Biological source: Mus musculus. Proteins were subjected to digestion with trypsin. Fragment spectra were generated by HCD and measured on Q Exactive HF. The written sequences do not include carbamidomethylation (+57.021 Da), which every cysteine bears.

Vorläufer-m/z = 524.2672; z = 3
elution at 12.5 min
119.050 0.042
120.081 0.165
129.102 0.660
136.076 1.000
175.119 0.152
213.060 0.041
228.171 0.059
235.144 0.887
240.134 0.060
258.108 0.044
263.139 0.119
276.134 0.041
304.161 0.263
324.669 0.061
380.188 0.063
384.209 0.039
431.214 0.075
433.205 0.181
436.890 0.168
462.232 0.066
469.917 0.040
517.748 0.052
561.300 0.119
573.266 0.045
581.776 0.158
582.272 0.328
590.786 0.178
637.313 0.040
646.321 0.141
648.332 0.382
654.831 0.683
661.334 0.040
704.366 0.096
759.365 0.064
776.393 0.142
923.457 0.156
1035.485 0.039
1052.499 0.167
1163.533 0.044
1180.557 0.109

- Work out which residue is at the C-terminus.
  R = arginine.

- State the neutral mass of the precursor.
  Mass (neutral) 1569.780 Da, computed as (m/z − 1.00728) × 3.

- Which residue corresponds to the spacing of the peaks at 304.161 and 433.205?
  Spacing 129.044 -> glutamate (E), residue mass 129.043.

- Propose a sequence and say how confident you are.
  YVKQEFQSKEER (almost certain)

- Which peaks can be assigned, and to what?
  * 120.081 = F immonium
* 136.076 = Y immonium
* 175.119 = y1
* 228.171 = int(VK)
* 235.144 = a2
* 258.108 = int(QE)
* 263.139 = b2
* 276.134 = int(FQ)
* 304.161 = y2
* 324.669 = b5²⁺
* 380.188 = y6-NH3²⁺
* 433.205 = y3
* 436.890 = y10³⁺
* 462.232 = b7²⁺
* 517.748 = y8-H2O²⁺
* 561.300 = y4
* 581.776 = y9-H2O²⁺
* 582.272 = y9-NH3²⁺
* 590.786 = y9²⁺
* 646.321 = y10-NH3²⁺
* 648.332 = b5
* 654.831 = y10²⁺
* 704.366 = y11²⁺
* 759.365 = y6-NH3
* 776.393 = y6
* 923.457 = b7
* 1035.485 = y8-NH3
* 1052.499 = y8
* 1163.533 = y9-NH3
* 1180.557 = y9